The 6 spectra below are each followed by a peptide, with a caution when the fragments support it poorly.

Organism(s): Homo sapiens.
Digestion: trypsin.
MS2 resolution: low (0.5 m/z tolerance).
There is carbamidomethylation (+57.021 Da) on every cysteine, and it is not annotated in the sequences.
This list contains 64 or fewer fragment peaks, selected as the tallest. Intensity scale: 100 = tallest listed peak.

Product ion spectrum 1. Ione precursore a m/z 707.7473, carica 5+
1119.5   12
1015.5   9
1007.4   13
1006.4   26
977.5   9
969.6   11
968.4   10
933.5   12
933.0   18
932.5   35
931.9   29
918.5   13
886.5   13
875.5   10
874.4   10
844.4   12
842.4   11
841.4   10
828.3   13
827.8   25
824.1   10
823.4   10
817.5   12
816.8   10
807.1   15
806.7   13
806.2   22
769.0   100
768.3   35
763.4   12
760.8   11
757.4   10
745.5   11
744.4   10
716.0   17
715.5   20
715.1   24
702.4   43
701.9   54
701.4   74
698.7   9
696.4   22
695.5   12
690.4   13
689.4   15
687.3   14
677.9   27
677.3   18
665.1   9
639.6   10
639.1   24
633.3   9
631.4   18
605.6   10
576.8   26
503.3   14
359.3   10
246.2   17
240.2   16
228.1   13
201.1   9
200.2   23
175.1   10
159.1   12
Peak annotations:
| m/z | ion |
|---|---|
| 175.1 | y(1) |
| 246.2 | y(2) |
| 359.3 | y(3) |
| 841.4 | y(7) |
| 1015.5 | y(17)++ |
| 768.3 | y(19)+++ |
| 228.1 | b(2) |
| 1006.4 | b(8) |
| 1119.5 | b(9) |
| 823.4 | y(7)-H2O |
| 696.4 | b(6)-H2O |
| 200.2 | a(2) |
| 1007.4 | b(8) M+1 |
Suggested sequence: NLNEKDYELLCLDGTRKPVEE[+14.0157]YANCHLAR
ID confidence: long shot, 30%
Competing matches: NLNEKDYELLCLDGTRKPVE[+14.0157]EYANCHLAR - long shot, 30%; NLNEKDYELLCLDGTR[+14.0157]KPVEEYANCHLAR - long shot, 10%; NLNEKDYELLCLD[+14.0157]GTRKPVEEYANCHLAR - long shot, 5%
The peaks do not settle the modification site.

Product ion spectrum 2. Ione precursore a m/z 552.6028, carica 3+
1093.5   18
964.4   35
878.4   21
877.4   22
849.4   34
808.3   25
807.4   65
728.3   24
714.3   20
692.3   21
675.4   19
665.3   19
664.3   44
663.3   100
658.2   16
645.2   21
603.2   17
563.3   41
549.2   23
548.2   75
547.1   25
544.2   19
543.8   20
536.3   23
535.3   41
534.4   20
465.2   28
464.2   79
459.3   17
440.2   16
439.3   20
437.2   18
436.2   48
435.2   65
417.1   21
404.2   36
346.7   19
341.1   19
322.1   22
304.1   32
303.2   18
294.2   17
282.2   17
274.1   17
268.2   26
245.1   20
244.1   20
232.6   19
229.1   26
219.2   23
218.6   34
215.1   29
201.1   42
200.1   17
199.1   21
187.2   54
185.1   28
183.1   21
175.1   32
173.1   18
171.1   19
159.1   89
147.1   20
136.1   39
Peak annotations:
| m/z | ion |
|---|---|
| 175.1 | y(1) |
| 304.1 | y(2) |
| 435.2 | y(3) |
| 548.2 | y(4) |
| 663.3 | y(5) |
| 849.4 | y(6) |
| 964.4 | y(7) |
| 1093.5 | y(8) |
| 294.2 | b(2) |
| 464.2 | b(4) |
| 232.6 | b(4)++ |
| 563.3 | b(5) |
| 282.2 | b(5)++ |
| 692.3 | b(6) |
| 346.7 | b(6)++ |
| 807.4 | b(7) |
| 404.2 | b(7)++ |
| 417.1 | y(3)-H2O |
| 159.1 | W immonium |
| 465.2 | b(4) M+1 |
| 549.2 | y(4) M+1 |
| 664.3 | y(5) M+1 |
| 808.3 | b(7) M+1 |
Suggested sequence: RHGIVEDWDLMER
ID confidence: near certain, 99%
Backbone bonds with an ion: 10 of 12

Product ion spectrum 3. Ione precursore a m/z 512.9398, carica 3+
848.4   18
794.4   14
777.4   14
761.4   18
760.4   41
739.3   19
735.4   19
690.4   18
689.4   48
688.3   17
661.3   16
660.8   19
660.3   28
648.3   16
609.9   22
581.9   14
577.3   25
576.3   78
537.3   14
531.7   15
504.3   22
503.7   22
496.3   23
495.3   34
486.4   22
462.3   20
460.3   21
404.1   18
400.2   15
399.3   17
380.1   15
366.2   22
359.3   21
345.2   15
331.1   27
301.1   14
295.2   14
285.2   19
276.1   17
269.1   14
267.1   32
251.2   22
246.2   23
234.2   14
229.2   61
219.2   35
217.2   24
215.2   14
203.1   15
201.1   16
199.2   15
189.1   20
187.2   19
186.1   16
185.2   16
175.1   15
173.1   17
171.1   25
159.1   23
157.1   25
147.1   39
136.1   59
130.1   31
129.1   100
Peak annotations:
| m/z | ion |
|---|---|
| 147.1 | y(1) |
| 246.2 | y(2) |
| 359.3 | y(3) |
| 576.3 | y(5) |
| 689.4 | y(6) |
| 760.4 | y(7) |
| 495.3 | y(10)++ |
| 777.4 | b(9) |
| 848.4 | b(10) |
| 129.1 | y(1)-H2O |
| 229.2 | y(2)-NH3 |
| 688.3 | b(8)-H2O |
| 577.3 | y(5) M+1 |
| 690.4 | y(6) M+1 |
| 761.4 | y(7) M+1 |
Suggested sequence: SKSTSGGTAALGCLVK
ID confidence: near certain, 99%
Backbone bonds with an ion: 7 of 15

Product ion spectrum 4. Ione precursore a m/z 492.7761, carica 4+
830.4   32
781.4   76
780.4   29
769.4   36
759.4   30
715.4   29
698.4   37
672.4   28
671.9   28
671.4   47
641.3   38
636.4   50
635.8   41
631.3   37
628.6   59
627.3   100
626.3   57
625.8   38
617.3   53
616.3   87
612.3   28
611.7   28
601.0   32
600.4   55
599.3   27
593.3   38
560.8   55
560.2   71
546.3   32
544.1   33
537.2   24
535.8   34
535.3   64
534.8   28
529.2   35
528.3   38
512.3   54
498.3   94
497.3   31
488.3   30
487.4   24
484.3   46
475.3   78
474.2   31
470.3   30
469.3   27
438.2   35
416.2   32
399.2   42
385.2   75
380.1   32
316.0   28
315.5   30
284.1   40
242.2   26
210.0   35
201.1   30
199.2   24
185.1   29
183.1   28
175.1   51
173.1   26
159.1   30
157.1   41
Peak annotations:
| m/z | ion |
|---|---|
| 175.1 | y(1) |
| 488.3 | y(4) |
| 631.3 | y(5) |
| 759.4 | y(6) |
| 830.4 | y(7) |
| 544.1 | y(9)++ |
| 600.4 | y(10)++ |
| 635.8 | y(11)++ |
| 671.4 | y(12)++ |
| 385.2 | b(3) |
| 498.3 | b(4) |
| 627.3 | b(5) |
| 698.4 | b(6) |
| 769.4 | b(7) |
| 534.8 | y(9)-H2O++ |
| 470.3 | y(4)-H2O or a(4) |
Suggested sequence: RVELEAALQQAKE[+14.0157]ELAR
ID confidence: toss-up, 55%
Competing matches: RVELEAALQQAK[+14.0157]EELAR - long shot, 25%; RVELEAALQQAKEE[+14.0157]LAR - long shot, 5%
The peaks do not settle the modification site.

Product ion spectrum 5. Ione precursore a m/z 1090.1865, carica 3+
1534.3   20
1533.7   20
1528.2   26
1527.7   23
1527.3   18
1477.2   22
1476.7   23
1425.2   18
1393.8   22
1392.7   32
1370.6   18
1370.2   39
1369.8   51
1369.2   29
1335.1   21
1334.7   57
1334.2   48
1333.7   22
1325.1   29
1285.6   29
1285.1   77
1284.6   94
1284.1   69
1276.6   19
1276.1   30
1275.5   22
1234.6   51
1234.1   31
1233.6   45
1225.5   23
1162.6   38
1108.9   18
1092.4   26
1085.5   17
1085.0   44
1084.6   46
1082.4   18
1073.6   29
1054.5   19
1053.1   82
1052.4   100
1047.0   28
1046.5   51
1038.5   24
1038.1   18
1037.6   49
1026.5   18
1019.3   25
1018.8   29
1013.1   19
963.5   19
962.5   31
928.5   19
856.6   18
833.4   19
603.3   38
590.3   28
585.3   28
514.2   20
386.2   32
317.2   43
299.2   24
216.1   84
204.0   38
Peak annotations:
| m/z | ion |
|---|---|
| 590.3 | y(5) |
| 833.4 | y(7) |
| 962.5 | y(8) |
| 1162.6 | y(10) |
| 1392.7 | y(12) |
| 1233.6 | y(23)++ |
| 1284.6 | y(24)++ |
| 856.6 | y(24)+++ |
| 1333.7 | y(25)++ |
| 1369.2 | y(26)++ |
| 1476.7 | y(28)++ |
| 1527.7 | y(29)++ |
| 1018.8 | y(29)+++ |
| 216.1 | b(2) |
| 317.2 | b(3) |
| 603.3 | b(6) |
| 1054.5 | b(11) |
| 299.2 | b(3)-H2O |
| 386.2 | b(4)-H2O |
| 514.2 | b(5)-H2O |
| 585.3 | b(6)-H2O |
| 1026.5 | a(11) |
| 1325.1 | y(25)-NH3++ or y(25)-H2O++ |
| 1084.6 | precursor-H2O+++ |
| 963.5 | y(8) M+1 |
| 1393.8 | y(12) M+1 |
Suggested sequence: SQTSQAVTGGHTQIQAGSHTETVEQDRSQTV
ID confidence: very likely, 90%
Backbone bonds with an ion: 12 of 30

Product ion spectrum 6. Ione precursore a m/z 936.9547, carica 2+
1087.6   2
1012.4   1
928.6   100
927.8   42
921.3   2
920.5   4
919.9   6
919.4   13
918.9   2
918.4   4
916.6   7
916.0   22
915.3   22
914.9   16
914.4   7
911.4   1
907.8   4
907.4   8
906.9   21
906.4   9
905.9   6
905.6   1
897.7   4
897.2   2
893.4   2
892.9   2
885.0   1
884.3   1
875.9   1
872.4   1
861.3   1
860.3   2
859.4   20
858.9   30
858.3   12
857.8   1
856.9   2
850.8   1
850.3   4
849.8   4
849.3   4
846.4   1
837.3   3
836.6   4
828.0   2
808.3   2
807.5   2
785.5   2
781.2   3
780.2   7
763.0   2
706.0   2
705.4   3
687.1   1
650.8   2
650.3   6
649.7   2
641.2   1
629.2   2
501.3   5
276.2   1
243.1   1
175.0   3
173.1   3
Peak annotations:
| m/z | ion |
|---|---|
| 175.0 | y(1) |
| 501.3 | y(4) |
| 915.3 | y(7) |
| 650.3 | y(10)++ |
| 705.4 | b(6) |
| 1087.6 | b(9) |
| 927.8 | precursor-H2O++ |
Suggested sequence: NQTTEMRPERQ[+0.9840]PQTR
ID confidence: long shot, 25%